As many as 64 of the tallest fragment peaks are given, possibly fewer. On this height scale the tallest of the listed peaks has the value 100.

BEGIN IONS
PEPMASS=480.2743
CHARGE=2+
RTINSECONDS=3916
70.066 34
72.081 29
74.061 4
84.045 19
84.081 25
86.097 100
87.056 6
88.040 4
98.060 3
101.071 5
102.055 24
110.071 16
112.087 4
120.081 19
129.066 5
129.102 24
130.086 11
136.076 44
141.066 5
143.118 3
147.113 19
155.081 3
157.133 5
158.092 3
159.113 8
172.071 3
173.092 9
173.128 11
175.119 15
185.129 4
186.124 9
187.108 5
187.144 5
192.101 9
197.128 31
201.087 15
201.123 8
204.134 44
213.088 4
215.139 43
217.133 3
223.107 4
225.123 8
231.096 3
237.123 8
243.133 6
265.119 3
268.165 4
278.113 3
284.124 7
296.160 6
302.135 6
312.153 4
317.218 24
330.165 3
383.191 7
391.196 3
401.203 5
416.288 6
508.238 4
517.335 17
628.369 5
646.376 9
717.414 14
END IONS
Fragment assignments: 147.11 = y1 +K, 204.13 = y2 +G, 317.22 = y3 +I, 416.29 = y4 +V, 517.34 = y5 +T, 646.38 = y6 +E, 717.41 = y7 +A, 243.13 = b2 +EL, 129.10 = y1-H2O, 130.09 = y1-NH3, 186.12 = y2-H2O, 187.11 = y2-NH3, 628.37 = y6-H2O, 225.12 = b2-H2O, 296.16 = b3-H2O, 102.06 = a1, 215.14 = a2, 157.13 = int. LA-CO, 173.09 = int. AE-CO, 173.13 = int. TV-CO, 185.13 = int. LA, 201.09 = int. AE, 201.12 = int. TV, 213.09 = int. ET-H2O, 231.10 = int. ET, 284.12 = int. AET-H2O, 302.14 = int. AET, 312.15 = int. ETV-H2O, 330.17 = int. ETV, 401.20 = int. AETV, 72.08 = imm(V), 74.06 = imm(T), 84.05 = imm(E-H2O), 84.08 = imm(K-NH3), 86.10 = imm(L/I)
Leading candidate: ELAETVIGK
Estimated confidence: 99%
Could also be: nothing close
Calculated monoisotopic mass: 958.5335 Da
Precursor mass error: +0.6 ppm
Share of listed intensity explained: 67%
Bonds covered: 7 of 8
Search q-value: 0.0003

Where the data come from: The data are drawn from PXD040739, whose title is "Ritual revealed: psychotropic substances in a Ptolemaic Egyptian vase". Experimental condition: material: archaeological vase residue (pulverized pottery); extract: SDS digest with trypsin (S-Trap). Proteins were proteolysed with trypsin. Recorded with HCD fragmentation (instrument: Q Exactive Plus).